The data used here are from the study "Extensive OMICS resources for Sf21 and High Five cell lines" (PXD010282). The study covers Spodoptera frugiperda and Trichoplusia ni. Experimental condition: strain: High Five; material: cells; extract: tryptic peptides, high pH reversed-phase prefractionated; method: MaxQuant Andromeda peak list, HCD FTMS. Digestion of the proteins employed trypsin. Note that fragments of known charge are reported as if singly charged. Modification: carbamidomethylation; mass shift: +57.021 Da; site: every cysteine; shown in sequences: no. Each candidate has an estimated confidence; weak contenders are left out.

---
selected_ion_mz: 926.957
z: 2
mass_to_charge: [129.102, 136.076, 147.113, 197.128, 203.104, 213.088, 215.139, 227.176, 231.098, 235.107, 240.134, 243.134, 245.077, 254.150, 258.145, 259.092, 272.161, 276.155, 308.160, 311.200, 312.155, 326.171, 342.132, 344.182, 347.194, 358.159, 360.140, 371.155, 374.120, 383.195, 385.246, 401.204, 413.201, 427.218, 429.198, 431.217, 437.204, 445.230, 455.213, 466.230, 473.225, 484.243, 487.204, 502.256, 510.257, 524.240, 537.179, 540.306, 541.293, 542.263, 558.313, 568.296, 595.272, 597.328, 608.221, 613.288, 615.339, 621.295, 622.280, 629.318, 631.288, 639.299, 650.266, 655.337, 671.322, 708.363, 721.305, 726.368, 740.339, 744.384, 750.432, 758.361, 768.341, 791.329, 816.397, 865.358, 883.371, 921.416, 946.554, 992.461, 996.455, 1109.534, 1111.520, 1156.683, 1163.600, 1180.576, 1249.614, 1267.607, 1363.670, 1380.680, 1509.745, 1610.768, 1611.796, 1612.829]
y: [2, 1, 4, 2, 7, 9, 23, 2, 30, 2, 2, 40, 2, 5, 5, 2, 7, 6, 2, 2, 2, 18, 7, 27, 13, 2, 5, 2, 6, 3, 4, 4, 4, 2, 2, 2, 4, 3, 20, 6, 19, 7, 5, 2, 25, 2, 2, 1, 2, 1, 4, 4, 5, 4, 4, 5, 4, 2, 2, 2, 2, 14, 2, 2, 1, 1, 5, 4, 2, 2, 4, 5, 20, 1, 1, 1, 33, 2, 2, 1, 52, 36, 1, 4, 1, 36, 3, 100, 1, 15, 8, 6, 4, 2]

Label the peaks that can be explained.
y1 +K 147.113 | y2 +E 276.155 | y3 +A 347.194 | y4 +Y 510.257 | y5 +E 639.299 | y6 +E 768.341 | y7 +D 883.371 | y8 +L 996.455 | y9 +I 1109.534 | y10 +A 1180.576 | y11 +S 1267.607 | y12 +I 1380.680 | y13 +E 1509.745 | y14 +T 1610.768 | b2 +LE 243.134 | b3 +T 344.182 | b4 +E 473.225 | b7 +ISA 744.384 | y1-H2O 129.102 | y2-H2O 258.145 | y5-H2O 621.295 | y5-NH3 622.280 | y7-H2O 865.358 | y12-NH3 1363.670 | b3-H2O 326.171 | b4-H2O 455.213 | b5-H2O 568.296 | b6-H2O 655.337 | b7-H2O 726.368 | a2 215.139 | a4 445.230 | int. ET-CO 203.104 | int. ET-H2O 213.088 | int. IL 227.176 | int. ET 231.098 | int. YA 235.107 | int. DE 245.077 | int. ISA-H2O 254.150 | int. EE 259.092 | int. ISA 272.161 | int. ETE-H2O 342.132 | int. LDE 358.159 | int. ETE 360.140 | int. DEE 374.120 | int. ISAI 385.246 | int. EISA 401.204 | int. TEIS 431.217 | int. LDEE 487.204 | int. DEEY 537.179 | Y immonium 136.076

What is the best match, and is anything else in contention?
LETEISAILDEEYAEK
Conf.: confident, 99%

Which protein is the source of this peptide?
RNA helicase (LOC113494385, A0A7E5VJX0, Trichoplusia ni), residues 560 to 575 (other genes whose proteins hold it: 1).

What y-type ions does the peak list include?
y1, y2, y3, y4, y5, y6, y7, y8, y9, y10, y11, y12, y13 and y14.

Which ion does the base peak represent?
m/z 1267.607 is identified as y11, representing the last 11 residues (SAILDEEYAEK), charge 1+.